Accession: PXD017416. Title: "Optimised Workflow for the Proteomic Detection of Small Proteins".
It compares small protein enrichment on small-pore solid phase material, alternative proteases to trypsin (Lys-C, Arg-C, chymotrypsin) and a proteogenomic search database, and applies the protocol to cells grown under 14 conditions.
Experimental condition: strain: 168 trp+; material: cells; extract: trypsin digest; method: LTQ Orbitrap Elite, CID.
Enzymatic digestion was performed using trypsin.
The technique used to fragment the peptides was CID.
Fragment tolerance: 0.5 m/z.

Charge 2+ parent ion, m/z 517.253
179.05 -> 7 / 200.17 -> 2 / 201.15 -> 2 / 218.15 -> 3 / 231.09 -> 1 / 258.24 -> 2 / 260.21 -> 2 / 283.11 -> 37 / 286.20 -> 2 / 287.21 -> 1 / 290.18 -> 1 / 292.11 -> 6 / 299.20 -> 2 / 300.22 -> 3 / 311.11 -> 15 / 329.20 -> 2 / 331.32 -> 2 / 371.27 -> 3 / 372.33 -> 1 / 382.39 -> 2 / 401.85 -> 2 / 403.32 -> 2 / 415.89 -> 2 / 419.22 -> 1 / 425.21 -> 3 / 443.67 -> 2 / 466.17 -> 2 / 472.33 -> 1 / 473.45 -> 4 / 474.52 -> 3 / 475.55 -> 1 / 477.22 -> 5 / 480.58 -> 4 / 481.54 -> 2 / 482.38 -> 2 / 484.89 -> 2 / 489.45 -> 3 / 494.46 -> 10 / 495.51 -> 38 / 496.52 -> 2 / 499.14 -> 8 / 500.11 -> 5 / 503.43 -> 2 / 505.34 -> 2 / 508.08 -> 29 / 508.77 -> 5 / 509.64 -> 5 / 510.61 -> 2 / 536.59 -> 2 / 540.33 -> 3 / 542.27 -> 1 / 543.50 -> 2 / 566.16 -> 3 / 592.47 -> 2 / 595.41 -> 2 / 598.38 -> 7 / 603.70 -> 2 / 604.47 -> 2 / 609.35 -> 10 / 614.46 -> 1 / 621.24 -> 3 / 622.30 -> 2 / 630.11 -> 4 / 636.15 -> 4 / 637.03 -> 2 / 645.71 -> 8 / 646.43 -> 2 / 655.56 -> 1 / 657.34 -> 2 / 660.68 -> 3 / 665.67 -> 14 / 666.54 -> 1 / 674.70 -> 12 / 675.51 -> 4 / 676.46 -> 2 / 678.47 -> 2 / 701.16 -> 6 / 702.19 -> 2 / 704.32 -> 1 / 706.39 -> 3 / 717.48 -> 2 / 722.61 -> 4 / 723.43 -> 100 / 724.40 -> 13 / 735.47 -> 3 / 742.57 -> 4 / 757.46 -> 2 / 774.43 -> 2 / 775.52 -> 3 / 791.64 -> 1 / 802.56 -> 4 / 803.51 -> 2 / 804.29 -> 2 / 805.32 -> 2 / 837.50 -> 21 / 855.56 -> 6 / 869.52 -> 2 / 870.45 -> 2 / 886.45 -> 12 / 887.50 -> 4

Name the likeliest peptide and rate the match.
FYNDYALK - 0.99

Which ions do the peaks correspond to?
260.21 y2, 283.11 a2, 311.11 b2, 331.32 y3, 425.21 b3, 494.46 y4, 508.08 precursor-H2O++, 540.33 b4, 609.35 y5, 706.39 y6-NH3, 723.43 y6, 724.40 y6 13C, 886.45 y7